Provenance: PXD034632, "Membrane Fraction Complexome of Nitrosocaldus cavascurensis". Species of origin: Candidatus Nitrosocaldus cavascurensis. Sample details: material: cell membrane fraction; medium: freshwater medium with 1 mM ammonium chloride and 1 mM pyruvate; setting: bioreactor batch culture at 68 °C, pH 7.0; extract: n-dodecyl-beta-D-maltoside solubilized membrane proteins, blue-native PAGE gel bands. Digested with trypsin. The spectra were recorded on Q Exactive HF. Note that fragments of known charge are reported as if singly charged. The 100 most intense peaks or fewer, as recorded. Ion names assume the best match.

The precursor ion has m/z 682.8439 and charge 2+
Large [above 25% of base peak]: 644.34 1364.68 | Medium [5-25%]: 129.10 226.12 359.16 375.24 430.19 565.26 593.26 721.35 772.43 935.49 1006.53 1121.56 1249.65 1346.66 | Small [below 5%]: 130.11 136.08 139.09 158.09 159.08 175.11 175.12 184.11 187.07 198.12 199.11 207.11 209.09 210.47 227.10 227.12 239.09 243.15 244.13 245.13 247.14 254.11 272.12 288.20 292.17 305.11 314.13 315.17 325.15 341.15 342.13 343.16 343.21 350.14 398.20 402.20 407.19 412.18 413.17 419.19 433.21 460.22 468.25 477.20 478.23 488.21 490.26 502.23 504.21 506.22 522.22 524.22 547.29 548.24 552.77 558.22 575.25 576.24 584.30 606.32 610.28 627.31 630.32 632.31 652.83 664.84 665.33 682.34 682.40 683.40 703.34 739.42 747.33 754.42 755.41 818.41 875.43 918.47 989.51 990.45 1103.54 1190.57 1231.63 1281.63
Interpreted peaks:
y1	175.12
y2	288.20
y3	375.24
y4	490.26
y5	547.29
y6	644.34
y7	772.43
y8	935.49
y8++	468.25
y9	1006.53
y10	1121.56
y11	1249.65
b2	244.13
b3	359.16
b4	430.19
b5	593.26
b6	721.35
b7	818.41
b8	875.43
b9	990.45
b11	1190.57
y1-NH3	158.09
y6-NH3	627.31
y7-H2O	754.42
y7-NH3	755.41
y8-NH3	918.47
y9-NH3	989.51
y10-NH3++	552.77
y11-H2O	1231.63
b2-H2O	226.12
b2-NH3	227.10
b3-H2O	341.15
b3-NH3	342.13
b4-H2O	412.18
b4-NH3	413.17
b5-H2O	575.25
b6-H2O	703.34
a4	402.20
a5	565.26
precursor	1364.68
internal-DA-CO	159.08
internal-DA	187.07
internal-YK	292.17
internal-KDA	315.17
internal-DAY	350.14
internal-KPGD	398.20
internal-KDAY	478.23
imm. Y	136.08
b2-H2O iso1	227.12
b2 iso1	245.13
Shortlist:
- DKDAYKPGDSIR | 0.99
PTMs: none
Elemental formula: C58H93N17O21
Explained intensity: 87%
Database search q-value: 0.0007
Source protein: Putative Surface associated S-layer protein (NCAV_0187, A0A2K5AP30)
Species: Candidatus Nitrosocaldus
Measured neutral mass: 1363.673 Da
Order taken from the database: none